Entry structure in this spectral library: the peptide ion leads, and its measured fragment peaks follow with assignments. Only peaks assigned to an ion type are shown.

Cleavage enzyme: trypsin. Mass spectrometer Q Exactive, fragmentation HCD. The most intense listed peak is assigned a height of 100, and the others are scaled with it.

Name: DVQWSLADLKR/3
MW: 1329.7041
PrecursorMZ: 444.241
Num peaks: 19
101.071 16 imm Q
159.091 29 imm W
175.118 23 y1
187.107 100 a2
208.652 9 y3++
215.102 16 b2
301.683 8 y5++
358.224 9 y6++
401.741 18 y7++
416.297 10 y3
486.266 6 y8-NH3++
486.765 6 y8-NH3++ M+1
494.780 13 y8++
531.323 13 y4
549.803 31 y9-H2O++
550.299 37 y9-NH3++
602.358 31 y5
715.441 11 y6
802.475 23 y7
Reliability: 99%

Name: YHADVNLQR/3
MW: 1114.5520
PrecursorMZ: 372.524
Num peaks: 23
84.045 9 imm Q-NH3
86.097 100 imm L/I
87.056 19 imm N
88.039 7 imm D
101.071 7 imm Q
110.071 10 imm H
136.075 6 imm Y
158.092 5 y1-NH3
175.118 42 y1
208.633 5 y3++
273.133 5 a2
286.150 20 y2-NH3
301.128 34 b2
303.176 38 y2
324.129 8 int. HAD
416.260 29 y3
487.190 47 b4
513.275 24 y4-NH3
530.306 9 y4
558.261 6 a5
586.259 15 b5
629.367 13 y5
700.299 6 b6
Reliability: 99%

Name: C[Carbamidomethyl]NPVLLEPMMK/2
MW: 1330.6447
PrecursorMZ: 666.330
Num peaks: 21
102.055 16 imm E
129.102 33 y1-H2O
130.086 16 y1-NH3
133.043 33 a1
147.112 24 y1
258.053 43 b2-NH3
275.079 90 b2
278.153 14 y2
310.211 13 int. PVL
372.133 14 b3
454.173 18 b4-NH3
506.245 95 y4
529.291 46 y9++
552.340 13 int. PVLLE
617.272 13 y5-H2O
635.285 28 y5
657.816 15 precursor-NH3++
748.369 45 y6
861.452 71 y7
960.522 17 y8
1057.572 100 y9
Reliability: 99%